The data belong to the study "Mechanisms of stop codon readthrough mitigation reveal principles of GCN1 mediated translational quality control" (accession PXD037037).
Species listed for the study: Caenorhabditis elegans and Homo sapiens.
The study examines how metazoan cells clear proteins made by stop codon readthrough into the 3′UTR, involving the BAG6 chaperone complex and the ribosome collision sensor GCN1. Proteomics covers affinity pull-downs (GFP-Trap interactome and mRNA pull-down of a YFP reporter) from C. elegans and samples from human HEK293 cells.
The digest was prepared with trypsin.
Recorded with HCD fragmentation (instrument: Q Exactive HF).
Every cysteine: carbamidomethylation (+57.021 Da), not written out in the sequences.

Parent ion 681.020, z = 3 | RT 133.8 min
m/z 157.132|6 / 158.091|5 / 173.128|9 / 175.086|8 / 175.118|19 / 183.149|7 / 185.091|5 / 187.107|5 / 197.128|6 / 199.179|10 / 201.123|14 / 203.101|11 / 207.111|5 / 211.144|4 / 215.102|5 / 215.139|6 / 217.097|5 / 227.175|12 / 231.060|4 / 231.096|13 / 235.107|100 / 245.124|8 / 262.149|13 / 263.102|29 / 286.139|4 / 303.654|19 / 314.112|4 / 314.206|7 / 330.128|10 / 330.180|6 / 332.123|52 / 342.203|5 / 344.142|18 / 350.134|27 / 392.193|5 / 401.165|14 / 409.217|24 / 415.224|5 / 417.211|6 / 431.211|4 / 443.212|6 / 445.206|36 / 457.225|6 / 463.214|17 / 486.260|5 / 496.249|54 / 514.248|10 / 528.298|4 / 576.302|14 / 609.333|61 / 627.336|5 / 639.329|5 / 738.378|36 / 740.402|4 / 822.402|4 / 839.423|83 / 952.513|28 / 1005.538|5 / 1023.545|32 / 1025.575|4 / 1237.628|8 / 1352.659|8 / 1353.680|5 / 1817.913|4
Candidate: DFSLILDDVAITELSFSR (almost certain)
Modified residues: none; Formula: C92H145N21O31; Calculated mass: 2040.0415 Da; Bond coverage: 15 of 17; Source protein: Prohibitin-2 (PHB2, Q99623); Position in protein: 174-191; Measured neutral mass: 2040.038 Da; Stretches of unproven order: D1-F2, D8-V9
Assignments:
158.091  y1-NH3
173.128  internal-SL-CO
175.118  y1
187.107  internal-DV-CO
197.128  internal-IT-H2O
199.179  internal-LI-CO
201.123  internal-SL
203.101  internal-TE-CO
215.102  internal-DV
215.139  internal-IT
227.175  internal-LI
231.060  internal-DD
231.096  internal-TE
235.107  a2
245.124  y2-NH3
262.149  y2
263.102  b2
286.139  internal-DVA
314.206  internal-SLI
330.128  internal-DDV
332.123  b3-H2O
342.203  internal-ILD
344.142  internal-LDD
350.134  b3
392.193  y3-NH3
401.165  internal-DDVA
409.217  y3
431.211  internal-TELS
443.212  internal-LDDV
445.206  b4-H2O
457.225  internal-ILDD
463.214  b4
496.249  y4
576.302  b5
609.333  y5
738.378  y6
822.402  y7-NH3
839.423  y7
952.513  y8
1005.538  y9-H2O
1023.545  y9
1237.628  y11
1352.659  y12